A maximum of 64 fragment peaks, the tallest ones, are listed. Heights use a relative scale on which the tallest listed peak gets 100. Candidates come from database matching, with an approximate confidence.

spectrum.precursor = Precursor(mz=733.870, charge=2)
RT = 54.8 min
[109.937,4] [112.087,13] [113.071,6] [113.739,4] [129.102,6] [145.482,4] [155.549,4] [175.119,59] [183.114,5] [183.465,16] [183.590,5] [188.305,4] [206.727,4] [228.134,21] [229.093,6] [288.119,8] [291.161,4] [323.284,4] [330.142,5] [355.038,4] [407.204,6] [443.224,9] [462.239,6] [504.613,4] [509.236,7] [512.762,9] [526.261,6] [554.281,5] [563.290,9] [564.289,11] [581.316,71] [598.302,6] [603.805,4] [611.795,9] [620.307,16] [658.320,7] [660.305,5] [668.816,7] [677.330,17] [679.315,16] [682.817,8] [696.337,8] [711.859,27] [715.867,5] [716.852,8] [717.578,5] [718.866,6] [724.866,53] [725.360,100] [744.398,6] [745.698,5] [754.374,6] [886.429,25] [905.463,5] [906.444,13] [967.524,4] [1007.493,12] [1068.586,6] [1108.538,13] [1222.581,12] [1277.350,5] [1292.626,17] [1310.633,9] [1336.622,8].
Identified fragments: 175.12 [y1+ +R], 581.32 [y4+ +YSR], 696.34 [y5+ +D], 462.24 [y7++ +NL], 512.76 [y8++ +T], 563.29 [y9++ +T], 620.31 [y10++ +N], 677.33 [y11++ +N], 228.13 [b2+ +IN], 443.22 [b4+ +NT], 658.32 [b6+ +TN], 886.43 [b8+ +LD], 1292.63 [b11+ +YSR], 564.29 [y4-NH3+], 679.32 [y5-NH3+], 905.46 [y7-H2O+], 906.44 [y7-NH3+], 1007.49 [y8-NH3+], 1108.54 [y9-NH3+], 554.28 [y9-H2O++], 1222.58 [y10-NH3+], 611.80 [y10-NH3++], 1336.62 [y11-NH3+], 668.82 [y11-NH3++], 526.26 [b5-H2O+], 754.37 [b7-NH3+], 724.87 [precursor-H2O++], 725.36 [precursor-NH3++], 229.09 [internal-NN], 330.14 [internal-NNT], 407.20 [internal-YSR], 112.09 [imm(R-NH3)]
Top hit: INNTTNLDYSRR
Est. probability: 99%
PTMs: none
Formula: C60H99N21O22
Theoretical neutral mass: 1465.7274 Da
Matched intensity: 74%
Cleavages seen: 9 of 11
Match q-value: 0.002
Order not shown by the fragments: Y9-R11

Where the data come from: The sample was sourced from Drosophila melanogaster. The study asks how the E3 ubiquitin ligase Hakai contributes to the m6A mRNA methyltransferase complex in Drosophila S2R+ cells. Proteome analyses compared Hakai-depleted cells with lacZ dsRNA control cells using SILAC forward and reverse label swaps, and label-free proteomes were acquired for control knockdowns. The digestion used trypsin. Fragmentation: HCD; instrument: Q Exactive Plus.